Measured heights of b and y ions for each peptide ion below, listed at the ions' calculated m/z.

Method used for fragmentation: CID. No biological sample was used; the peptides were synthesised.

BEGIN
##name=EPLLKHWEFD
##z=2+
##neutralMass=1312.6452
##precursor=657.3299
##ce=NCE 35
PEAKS
* 227.1026 Th / 0.04 "b2"
* 281.1132 Th / 0.38 "y2"
* 340.1867 Th / 0.02 "b3"
* 410.1558 Th / 0.09 "y3"
* 452.7556 Th / 0.04 "b7²⁺"
* 453.2708 Th / 0.09 "b4"
* 487.7402 Th / 0.14 "y7²⁺"
* 517.2769 Th / 0.16 "b8²⁺"
* 544.2822 Th / 0.43 "y8²⁺"
* 581.3657 Th / 0.09 "b5"
* 590.8111 Th / 0.68 "b9²⁺"
* 592.8086 Th / 1.00 "y9²⁺"
* 596.2351 Th / 0.27 "y4"
* 733.2940 Th / 0.29 "y5"
* 861.3890 Th / 0.38 "y6"
* 904.5040 Th / 0.11 "b7"
* 974.4730 Th / 0.21 "y7"
* 1033.5465 Th / 0.20 "b8"
* 1087.5571 Th / 0.04 "y8"
END

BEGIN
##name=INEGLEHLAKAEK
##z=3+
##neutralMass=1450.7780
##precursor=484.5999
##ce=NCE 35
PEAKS
* 228.1343 Th / 0.12 "b2"
* 357.1768 Th / 0.06 "b3"
* 397.1956 Th / 0.04 "b7²⁺"
* 398.7374 Th / 0.06 "y7²⁺"
* 463.2587 Th / 0.11 "y8²⁺"
* 475.2875 Th / 0.08 "y4"
* 519.8007 Th / 0.07 "y9²⁺"
* 546.3246 Th / 0.03 "y5"
* 548.3115 Th / 0.25 "y10²⁺"
* 612.8328 Th / 0.63 "y11²⁺"
* 653.3435 Th / 0.07 "b12²⁺"
* 659.4086 Th / 0.02 "y6"
* 669.8542 Th / 1.00 "y12²⁺"
END

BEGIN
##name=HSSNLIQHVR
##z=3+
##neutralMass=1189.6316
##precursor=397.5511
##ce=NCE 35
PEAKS
* 175.1190 Th / 0.03 "y1"
* 206.1268 Th / 0.01 "y3²⁺"
* 225.0982 Th / 0.01 "b2"
* 270.1323 Th / 0.06 "b5²⁺"
* 274.1874 Th / 0.03 "y2"
* 326.6743 Th / 0.08 "b6²⁺"
* 383.2401 Th / 0.01 "y6²⁺"
* 390.7036 Th / 0.02 "b7²⁺"
* 411.2463 Th / 0.15 "y3"
* 426.1732 Th / 0.07 "b4"
* 459.2330 Th / 0.27 "b8²⁺"
* 483.7776 Th / 0.04 "y8²⁺"
* 508.7672 Th / 0.03 "b9²⁺"
* 527.2936 Th / 0.11 "y9²⁺"
* 539.3049 Th / 1.00 "y4"
* 652.3413 Th / 0.07 "b6"
* 780.3999 Th / 0.01 "b7"
END

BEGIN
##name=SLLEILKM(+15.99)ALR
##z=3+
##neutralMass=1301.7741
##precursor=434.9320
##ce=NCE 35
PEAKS
* 201.1234 Th / 0.11 "b2"
* 314.2074 Th / 0.01 "b3"
* 317.6889 Th / 0.02 "y5²⁺"
* 374.2309 Th / 0.01 "y6²⁺"
* 399.2602 Th / 0.02 "b7²⁺"
* 495.2943 Th / 0.07 "y8²⁺"
* 506.2755 Th / 0.02 "y4"
* 551.8363 Th / 1.00 "y9²⁺"
* 608.3783 Th / 0.02 "y10²⁺"
END

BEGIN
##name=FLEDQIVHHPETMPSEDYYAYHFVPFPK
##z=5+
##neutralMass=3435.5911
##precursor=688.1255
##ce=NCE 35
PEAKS
* 244.1656 Th / 0.01 "y2"
* 244.6470 Th / 0.01 "y4²⁺"
* 261.1598 Th / 0.05 "b2"
* 390.2024 Th / 0.02 "b3"
* 423.5536 Th / 0.04 "y10³⁺"
* 436.2449 Th / 0.03 "y7²⁺"
* 477.9081 Th / 0.16 "y11³⁺"
* 482.9052 Th / 0.02 "b12³⁺"
* 488.2867 Th / 0.09 "y4"
* 505.2293 Th / 0.02 "b4"
* 516.2504 Th / 0.10 "y12³⁺"
* 517.7766 Th / 0.21 "y8²⁺"
* 526.5854 Th / 0.01 "b13³⁺"
* 553.2951 Th / 0.37 "y9²⁺"
* 559.2646 Th / 0.06 "y13³⁺"
* 560.2827 Th / 0.03 "b9²⁺"
* 587.3552 Th / 0.03 "y5"
* 588.2752 Th / 0.10 "y14³⁺"
* 608.8091 Th / 0.02 "b10²⁺"
* 620.6262 Th / 0.27 "y15³⁺"
* 630.9612 Th / 0.07 "b16³⁺"
* 633.2878 Th / 0.02 "b5"
* 634.8268 Th / 1.00 "y10²⁺"
* 664.3063 Th / 0.05 "y16³⁺"
* 669.3035 Th / 0.17 "b17³⁺"
* 673.3304 Th / 0.04 "b11²⁺"
* 697.9889 Th / 0.01 "y17³⁺"
* 716.3585 Th / 0.48 "y11²⁺"
* 723.8542 Th / 0.20 "b12²⁺"
* 734.4236 Th / 0.05 "y6"
* 773.8719 Th / 0.94 "y12²⁺"
* 789.3745 Th / 0.55 "b13²⁺"
* 801.6915 Th / 0.02 "b20³⁺"
* 819.0403 Th / 0.06 "y20³⁺"
* 838.3932 Th / 0.29 "y13²⁺"
* 864.7266 Th / 0.04 "y21³⁺"
* 871.4825 Th / 0.02 "y7"
* 881.4169 Th / 0.21 "b15²⁺"
* 901.7322 Th / 0.01 "b22³⁺"
* 930.4356 Th / 0.13 "y15²⁺"
* 945.9382 Th / 0.18 "b16²⁺"
* 978.1303 Th / 0.02 "y24³⁺"
* 995.9558 Th / 0.15 "y16²⁺"
* 1003.4517 Th / 0.31 "b17²⁺"
* 1084.9833 Th / 0.06 "b18²⁺"
END

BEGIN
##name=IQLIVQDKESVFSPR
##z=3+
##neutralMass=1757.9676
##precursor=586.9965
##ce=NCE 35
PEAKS
* 242.1499 Th / 0.13 "b2"
* 272.1717 Th / 0.01 "y2"
* 355.2340 Th / 0.08 "b3"
* 359.2037 Th / 0.05 "y3"
* 468.3181 Th / 0.04 "b4"
* 469.7871 Th / 0.02 "b8²⁺"
* 506.2722 Th / 0.23 "y4"
* 532.7722 Th / 0.02 "y9²⁺"
* 534.3084 Th / 0.03 "b9²⁺"
* 567.3865 Th / 0.02 "b5"
* 577.8244 Th / 0.02 "b10²⁺"
* 596.8015 Th / 0.02 "y10²⁺"
* 605.3406 Th / 0.05 "y5"
* 627.3586 Th / 0.07 "b11²⁺"
* 646.3357 Th / 0.18 "y11²⁺"
* 692.3726 Th / 0.06 "y6"
* 695.4450 Th / 0.01 "b6"
* 702.8777 Th / 0.20 "y12²⁺"
* 759.4197 Th / 1.00 "y13²⁺"
* 821.4152 Th / 0.02 "y7"
* 823.4490 Th / 0.10 "y14²⁺"
END

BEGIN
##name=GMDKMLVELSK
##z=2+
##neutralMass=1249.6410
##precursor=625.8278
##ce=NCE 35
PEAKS
* 234.1448 Th / 0.10 "y2"
* 304.0962 Th / 0.05 "b3"
* 347.2289 Th / 0.17 "y3"
* 432.1911 Th / 0.09 "b4"
* 474.2834 Th / 0.28 "y8²⁺"
* 476.2715 Th / 0.34 "y4"
* 531.7968 Th / 0.36 "y9²⁺"
* 563.2316 Th / 0.21 "b5"
* 575.3399 Th / 0.32 "y5"
* 597.3171 Th / 0.11 "y10²⁺"
* 676.3157 Th / 0.21 "b6"
* 688.4240 Th / 0.59 "y6"
* 775.3841 Th / 0.31 "b7"
* 819.4645 Th / 1.00 "y7"
* 904.4267 Th / 0.16 "b8"
* 947.5594 Th / 0.11 "y8"
* 1017.5107 Th / 0.19 "b9"
* 1062.5863 Th / 0.20 "y9"
* 1104.5427 Th / 0.13 "b10"
END

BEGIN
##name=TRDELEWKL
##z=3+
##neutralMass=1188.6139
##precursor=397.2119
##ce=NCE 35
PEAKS
* 129.5817 Th / 0.03 "b2²⁺"
* 130.6021 Th / 0.02 "y2²⁺"
* 132.1019 Th / 0.06 "y1"
* 223.6417 Th / 0.04 "y3²⁺"
* 251.6164 Th / 0.06 "b4²⁺"
* 258.1561 Th / 0.03 "b2"
* 260.1969 Th / 0.04 "y2"
* 288.1630 Th / 0.22 "y4²⁺"
* 308.1585 Th / 0.60 "b5²⁺"
* 344.7050 Th / 0.12 "y5²⁺"
* 372.6798 Th / 0.70 "b6²⁺"
* 373.1830 Th / 0.31 "b3"
* 446.2762 Th / 0.97 "y3"
* 465.7194 Th / 0.03 "b7²⁺"
* 466.7398 Th / 0.03 "y7²⁺"
* 502.2256 Th / 0.48 "b4"
* 529.7669 Th / 0.24 "b8²⁺"
* 575.3188 Th / 1.00 "y4"
* 615.3097 Th / 0.29 "b5"
* 688.4028 Th / 0.02 "y5"
* 744.3522 Th / 0.02 "b6"
* 930.4316 Th / 0.02 "b7"
END

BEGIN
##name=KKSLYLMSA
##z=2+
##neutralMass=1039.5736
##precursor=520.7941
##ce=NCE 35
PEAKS
* 177.0870 Th / 0.37 "y2"
* 229.1603 Th / 0.04 "b4²⁺"
* 257.1972 Th / 0.08 "b2"
* 308.1275 Th / 0.23 "y3"
* 310.6920 Th / 0.03 "b5²⁺"
* 344.2292 Th / 0.02 "b3"
* 367.2340 Th / 0.03 "b6²⁺"
* 421.2115 Th / 0.19 "y4"
* 432.7542 Th / 0.41 "b7²⁺"
* 456.7466 Th / 0.09 "y8²⁺"
* 457.3133 Th / 0.19 "b4"
* 476.2702 Th / 0.73 "b8²⁺"
* 584.2748 Th / 0.11 "y5"
* 620.3766 Th / 0.29 "b5"
* 697.3589 Th / 0.11 "y6"
* 733.4607 Th / 0.52 "b6"
* 784.3909 Th / 0.03 "y7"
* 864.5012 Th / 1.00 "b7"
* 912.4859 Th / 0.15 "y8"
* 951.5332 Th / 0.04 "b8"
END

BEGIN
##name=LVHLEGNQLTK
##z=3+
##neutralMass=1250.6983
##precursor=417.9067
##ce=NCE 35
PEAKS
* 147.1128 Th / 0.12 "y1"
* 213.1598 Th / 0.08 "b2"
* 232.1550 Th / 0.02 "b4²⁺"
* 245.1552 Th / 0.08 "y4²⁺"
* 248.1605 Th / 0.35 "y2"
* 296.6763 Th / 0.18 "b5²⁺"
* 302.1767 Th / 0.08 "y5²⁺"
* 325.1870 Th / 0.06 "b6²⁺"
* 330.6874 Th / 0.09 "y6²⁺"
* 350.2187 Th / 0.29 "b3"
* 361.2445 Th / 0.75 "y3"
* 382.2085 Th / 0.25 "b7²⁺"
* 395.2087 Th / 0.03 "y7²⁺"
* 446.2378 Th / 0.40 "b8²⁺"
* 451.7507 Th / 0.06 "y8²⁺"
* 463.3027 Th / 0.08 "b4"
* 489.3031 Th / 0.43 "y4"
* 502.7798 Th / 0.17 "b9²⁺"
* 520.2802 Th / 0.31 "y9²⁺"
* 553.3036 Th / 0.18 "b10²⁺"
* 569.8144 Th / 1.00 "y10²⁺"
* 592.3453 Th / 0.15 "b5"
* 603.3461 Th / 0.06 "y5"
* 649.3668 Th / 0.11 "b6"
* 660.3675 Th / 0.26 "y6"
* 763.4097 Th / 0.11 "b7"
* 789.4101 Th / 0.03 "y7"
* 891.4683 Th / 0.09 "b8"
* 902.4942 Th / 0.03 "y8"
END

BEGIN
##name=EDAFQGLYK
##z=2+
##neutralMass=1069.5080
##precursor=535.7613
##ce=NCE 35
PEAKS
* 245.0768 Th / 0.03 "b2"
* 310.1761 Th / 0.34 "y2"
* 316.1139 Th / 0.03 "b3"
* 378.2080 Th / 0.08 "y6²⁺"
* 413.7265 Th / 0.11 "y7²⁺"
* 423.2602 Th / 0.04 "y3"
* 463.1823 Th / 0.03 "b4"
* 480.2816 Th / 1.00 "y4"
* 591.2409 Th / 0.10 "b5"
* 608.3402 Th / 0.59 "y5"
* 755.4086 Th / 0.18 "y6"
* 761.3464 Th / 0.03 "b7"
* 826.4457 Th / 0.10 "y7"
* 924.4098 Th / 0.03 "b8"
END

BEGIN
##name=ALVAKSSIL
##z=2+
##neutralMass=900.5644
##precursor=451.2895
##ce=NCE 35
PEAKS
* 132.1019 Th / 0.05 "y1"
* 185.1284 Th / 0.39 "b2"
* 245.1860 Th / 0.03 "y2"
* 284.1969 Th / 0.20 "b3"
* 355.2340 Th / 0.08 "b4"
* 359.2289 Th / 0.28 "y7²⁺"
* 385.7422 Th / 0.09 "b8²⁺"
* 415.7709 Th / 0.03 "y8²⁺"
* 419.2500 Th / 0.05 "y4"
* 483.3289 Th / 0.03 "b5"
* 547.3450 Th / 0.12 "y5"
* 570.3610 Th / 0.01 "b6"
* 618.3821 Th / 0.53 "y6"
* 657.3930 Th / 0.04 "b7"
* 717.4505 Th / 1.00 "y7"
* 770.4771 Th / 0.38 "b8"
END

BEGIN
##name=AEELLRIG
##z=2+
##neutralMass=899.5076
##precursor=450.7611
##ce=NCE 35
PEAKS
* 189.1234 Th / 0.40 "y2"
* 201.0870 Th / 0.55 "b2"
* 330.1296 Th / 0.25 "b3"
* 345.2245 Th / 0.53 "y3"
* 350.7213 Th / 0.07 "y6²⁺"
* 356.7030 Th / 0.43 "b6²⁺"
* 413.2451 Th / 0.60 "b7²⁺"
* 415.2425 Th / 0.10 "y7²⁺"
* 443.2137 Th / 0.23 "b4"
* 458.3085 Th / 0.57 "y4"
* 556.2977 Th / 0.24 "b5"
* 571.3926 Th / 0.43 "y5"
* 700.4352 Th / 1.00 "y6"
* 712.3988 Th / 0.95 "b6"
END